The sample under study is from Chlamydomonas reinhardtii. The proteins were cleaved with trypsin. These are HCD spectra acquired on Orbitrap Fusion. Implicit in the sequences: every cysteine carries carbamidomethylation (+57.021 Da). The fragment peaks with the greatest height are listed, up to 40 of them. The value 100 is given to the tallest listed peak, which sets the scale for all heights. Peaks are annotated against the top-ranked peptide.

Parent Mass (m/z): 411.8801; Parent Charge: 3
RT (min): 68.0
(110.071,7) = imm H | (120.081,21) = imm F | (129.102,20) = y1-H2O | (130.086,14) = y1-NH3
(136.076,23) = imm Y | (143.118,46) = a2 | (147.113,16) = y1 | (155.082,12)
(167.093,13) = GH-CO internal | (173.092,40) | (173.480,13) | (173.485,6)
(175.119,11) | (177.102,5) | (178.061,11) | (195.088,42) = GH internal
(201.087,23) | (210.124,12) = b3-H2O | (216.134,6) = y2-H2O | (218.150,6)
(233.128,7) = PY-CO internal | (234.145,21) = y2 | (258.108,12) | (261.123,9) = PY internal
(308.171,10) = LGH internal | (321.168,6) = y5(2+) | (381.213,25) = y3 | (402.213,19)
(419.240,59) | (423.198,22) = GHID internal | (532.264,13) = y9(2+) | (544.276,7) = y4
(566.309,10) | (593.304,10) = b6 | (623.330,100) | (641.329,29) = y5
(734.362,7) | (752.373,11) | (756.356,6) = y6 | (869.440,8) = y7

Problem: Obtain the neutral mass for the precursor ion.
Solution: Multiplying (m/z − 1.00728) by 3 gives a neutral mass of 1232.618 Da.

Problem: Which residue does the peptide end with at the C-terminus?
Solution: K, lysine.

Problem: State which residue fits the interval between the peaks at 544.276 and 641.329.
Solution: Here the gap is 97.053, a match for proline (P) with its residue mass of 97.053.

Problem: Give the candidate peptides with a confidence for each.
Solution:
  GLGHIDPYFSK (prob. 99%)
Apparently also in the isolation window: AEGFPFR [z=2] - y1 (175.119) | b2 (201.087) | b3 (258.108) | y3 (419.240) | y4 (566.309) | y5 (623.330) | y6 (752.373)